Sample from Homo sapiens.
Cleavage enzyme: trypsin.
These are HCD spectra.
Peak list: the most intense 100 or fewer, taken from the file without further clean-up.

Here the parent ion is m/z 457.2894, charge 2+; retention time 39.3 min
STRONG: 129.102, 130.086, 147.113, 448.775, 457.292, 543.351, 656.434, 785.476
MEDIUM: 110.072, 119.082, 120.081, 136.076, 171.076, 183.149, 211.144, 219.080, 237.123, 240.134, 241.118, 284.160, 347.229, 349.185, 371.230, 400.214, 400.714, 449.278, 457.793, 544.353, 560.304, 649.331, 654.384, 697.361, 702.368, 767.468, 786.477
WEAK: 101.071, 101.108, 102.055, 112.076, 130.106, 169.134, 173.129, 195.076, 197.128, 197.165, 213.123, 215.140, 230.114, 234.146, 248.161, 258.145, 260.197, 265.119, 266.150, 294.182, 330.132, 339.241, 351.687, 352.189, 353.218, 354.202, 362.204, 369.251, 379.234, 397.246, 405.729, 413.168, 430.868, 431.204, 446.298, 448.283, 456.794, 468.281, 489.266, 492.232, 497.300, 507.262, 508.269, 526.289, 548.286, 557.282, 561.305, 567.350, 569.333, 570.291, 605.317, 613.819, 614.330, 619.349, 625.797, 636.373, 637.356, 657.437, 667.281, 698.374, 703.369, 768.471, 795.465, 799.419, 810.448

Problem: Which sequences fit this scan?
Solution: KEIPVSIK (prob. 0.99)

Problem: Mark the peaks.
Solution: {"129.10": "y1-H2O", "543.35": "y5", "147.11": "y1", "457.29": "precursor++", "448.78": "precursor-NH3++", "785.48": "y7", "656.43": "y6", "130.09": "y1-NH3", "183.15": "int. IP-CO", "241.12": "b2-NH3", "240.13": "b2-H2O", "457.79": "precursor++ isotope", "347.23": "y3", "371.23": "b3", "211.14": "int. IP", "544.35": "y5 isotope", "449.28": "precursor-NH3++ isotope", "654.38": "b6", "767.47": "b7", "284.16": "int. PVS", "786.48": "y7 isotope", "397.25": "int. IPVS", "197.13": "int. PV", "468.28": "b4", "657.44": "y6 isotope", "258.15": "b2", "260.20": "y2", "102.06": "imm E", "353.22": "b3-H2O", "266.15": "int. PVS-H2O", "354.20": "b3-NH3", "169.13": "int. PV-CO", "636.37": "b6-H2O", "101.11": "a1", "567.35": "b5", "215.14": "y4-NH3++", "130.11": "y1-H2O isotope", "637.36": "b6-NH3", "448.28": "precursor-H2O++", "446.30": "y4", "768.47": "b7 isotope"}

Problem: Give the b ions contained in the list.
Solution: b2, b3, b4, b5, b6 and b7.

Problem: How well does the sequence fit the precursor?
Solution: The computed m/z is 457.2895; the error is therefore -0.2 ppm.

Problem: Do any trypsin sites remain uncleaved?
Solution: 1 skipped, after K1.

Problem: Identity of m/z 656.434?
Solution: The ion observed at m/z 656.434 is y6. It represents the last 6 residues (IPVSIK), charge 1+.